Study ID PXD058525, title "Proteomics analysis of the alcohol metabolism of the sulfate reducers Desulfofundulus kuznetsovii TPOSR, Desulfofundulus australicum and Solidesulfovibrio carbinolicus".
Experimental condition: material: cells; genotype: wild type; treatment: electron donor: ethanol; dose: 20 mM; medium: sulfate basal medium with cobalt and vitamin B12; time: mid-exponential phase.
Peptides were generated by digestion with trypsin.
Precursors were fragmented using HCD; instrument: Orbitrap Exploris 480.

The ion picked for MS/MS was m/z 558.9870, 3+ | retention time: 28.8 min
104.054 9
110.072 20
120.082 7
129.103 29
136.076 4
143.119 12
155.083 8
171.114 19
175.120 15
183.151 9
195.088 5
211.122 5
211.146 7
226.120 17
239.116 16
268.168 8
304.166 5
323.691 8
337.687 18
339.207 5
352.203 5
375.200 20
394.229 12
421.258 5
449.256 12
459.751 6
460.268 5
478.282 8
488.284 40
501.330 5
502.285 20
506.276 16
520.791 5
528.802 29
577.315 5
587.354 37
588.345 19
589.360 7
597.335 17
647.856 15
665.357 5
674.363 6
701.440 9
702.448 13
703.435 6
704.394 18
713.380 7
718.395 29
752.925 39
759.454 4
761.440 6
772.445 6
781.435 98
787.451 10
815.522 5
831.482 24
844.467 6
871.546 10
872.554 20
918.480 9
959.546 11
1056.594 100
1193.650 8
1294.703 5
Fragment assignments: {"immonium M": 104.054, "immonium H": 110.072, "a2": 143.119, "int GP": 155.083, "b2": 171.114, "y1": 175.120, "int PL-CO": 183.151, "int TH-CO": 211.122, "int PL": 211.146, "int PQ": 226.120, "int TH": 239.116, "b3": 268.168, "y2": 304.166, "int PQL": 339.207, "int LTH": 352.203, "y3": 375.200, "int PLTH": 449.256, "y4": 488.284, "y13 3+": 502.285, "y9 2+": 528.802, "y5": 587.354, "y10 2+": 597.335, "y11 2+": 647.856, "int PLTHPQ": 674.363, "y12 2+": 704.394, "y6": 718.395, "y13 2+": 752.925, "y14 2+": 781.435, "y7": 831.482, "b8": 844.467, "y8": 959.546, "y9": 1056.594, "y10": 1193.650, "y11": 1294.703}
Best hit: LGPLTHPQLMVLAER
Certainty: 0.99
Mods: none
Calculated monoisotopic mass: 1673.9287 Da
Mass error: +6.2 ppm
Share of listed intensity explained: 72%
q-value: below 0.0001
From protein: Replication-associated recombination protein A (C3Y92_08330, A0A4P6HJG1)
Residues: 145-159
Residues the ladder does not order: none